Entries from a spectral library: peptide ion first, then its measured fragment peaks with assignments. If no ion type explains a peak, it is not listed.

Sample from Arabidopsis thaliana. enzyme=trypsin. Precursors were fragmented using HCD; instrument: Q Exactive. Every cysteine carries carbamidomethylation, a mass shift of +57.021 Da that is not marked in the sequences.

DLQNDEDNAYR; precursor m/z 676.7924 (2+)
101.071;244 <Imm-Q>
136.076;109 <Imm-Y>
158.092;161 <y1-NH3>
175.119;251 <y1>
186.088;145 <internal NA>
201.124;1000 <a2>
229.119;280 <b2>
338.185;157 <y2>
409.218;75 <y3>
523.264;311 <y4>
553.728;173 <y9-H2O(2+)>
638.288;240 <y5>
767.333;294 <y6>
882.366;271 <y7>
979.374;143 <y8-NH3>
996.404;429 <y8>
1107.442;133 <y9-NH3>
Est. probability: 99%